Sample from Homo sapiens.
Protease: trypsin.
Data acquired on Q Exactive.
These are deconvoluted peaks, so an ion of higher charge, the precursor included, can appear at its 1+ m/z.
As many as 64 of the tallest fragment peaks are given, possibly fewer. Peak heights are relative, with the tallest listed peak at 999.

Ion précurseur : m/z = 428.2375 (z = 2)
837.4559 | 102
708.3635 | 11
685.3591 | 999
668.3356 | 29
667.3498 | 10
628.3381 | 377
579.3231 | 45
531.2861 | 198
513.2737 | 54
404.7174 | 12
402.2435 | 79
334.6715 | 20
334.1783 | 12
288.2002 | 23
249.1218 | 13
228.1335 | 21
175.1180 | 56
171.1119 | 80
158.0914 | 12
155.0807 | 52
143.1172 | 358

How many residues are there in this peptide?
Peptide length = 8 residues.

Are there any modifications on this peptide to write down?
Modifications to report: none.

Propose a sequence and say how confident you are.
GIGPENLR
Conf.: 0.99

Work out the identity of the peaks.
a2 = 143.1172, int(GP) = 155.0807, y1-NH3 = 158.0914, b2 = 171.1119, y1 = 175.1180, b3 = 228.1335, y2 = 288.2002, y6-H2O++ = 334.1783, y6-NH3++ = 334.6715, y3 = 402.2435, y4-H2O = 513.2737, y4 = 531.2861, y5 = 628.3381, y6-H2O = 667.3498, y6-NH3 = 668.3356, y6 = 685.3591

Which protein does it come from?
Acetyl-CoA carboxylase 1 (ACACA, Q13085), residues 1791 to 1798.

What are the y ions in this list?
y1, y2, y3, y4, y5 and y6.

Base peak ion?
The peak at m/z 685.3591 is assigned to y6, which represents the last 6 residues (GPENLR), charge 1+.

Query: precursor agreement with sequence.
The calculated m/z comes out at 428.2378, for an error of -0.7 ppm.